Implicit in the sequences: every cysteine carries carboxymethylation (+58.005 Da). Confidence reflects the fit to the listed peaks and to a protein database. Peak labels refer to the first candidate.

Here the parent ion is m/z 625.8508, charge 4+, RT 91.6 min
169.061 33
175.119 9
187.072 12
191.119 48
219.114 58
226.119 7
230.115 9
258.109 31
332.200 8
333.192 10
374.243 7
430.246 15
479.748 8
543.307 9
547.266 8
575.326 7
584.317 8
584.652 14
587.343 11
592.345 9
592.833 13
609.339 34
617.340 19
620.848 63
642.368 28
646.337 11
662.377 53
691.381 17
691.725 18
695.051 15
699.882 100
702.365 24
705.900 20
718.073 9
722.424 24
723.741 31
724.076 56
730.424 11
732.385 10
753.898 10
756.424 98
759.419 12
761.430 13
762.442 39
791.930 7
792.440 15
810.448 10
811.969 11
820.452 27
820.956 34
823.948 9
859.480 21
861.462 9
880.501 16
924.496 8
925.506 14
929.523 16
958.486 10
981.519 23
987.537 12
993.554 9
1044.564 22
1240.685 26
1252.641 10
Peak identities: 620.85 (y11 2+), 219.11 (b2), 724.08 (y20 3+ isotope), 662.38 (y18 3+), 191.12 (a2), 762.44 (y14 2+), 609.34 (y5), 723.74 (y20 3+), 1240.69 (y11), 722.42 (y6), 1044.56 (y9), 859.48 (y7), 705.90 (y13 2+), 691.38 (y19 3+), 880.50 (y16 2+), 430.25 (y7 2+), 761.43 (y21 3+), 987.54 (y8), 587.34 (y16 3+), 811.97 (y15 2+), 646.34 (internal-PSPQHV), 333.19 (y3), 175.12 (y1), 547.27 (internal-PSPQH), 332.20 (b3), 226.12 (internal-PQ)
Peptide call: FALPSPQHVLGLPVGQHIYLSAR (99%)
Chemical formula: C117H182N32O29
Protein: NADH-cytochrome b5 reductase (CYB5R3, A0A8D0ZC59)
Protein's organism: Sus scrofa
Residues the ladder does not order: F1-A2, P6-Q7, G11-L12, P13-V14, Y19-L20, S21-A22

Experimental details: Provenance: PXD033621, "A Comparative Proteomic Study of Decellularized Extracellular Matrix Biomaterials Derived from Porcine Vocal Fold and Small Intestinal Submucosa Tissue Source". The sample material stems from Sus scrofa. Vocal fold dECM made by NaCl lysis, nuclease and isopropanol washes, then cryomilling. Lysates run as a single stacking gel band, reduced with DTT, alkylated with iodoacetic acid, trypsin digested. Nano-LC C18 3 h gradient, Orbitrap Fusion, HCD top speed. Protease used: trypsin. The mass spectrometer was Orbitrap Fusion.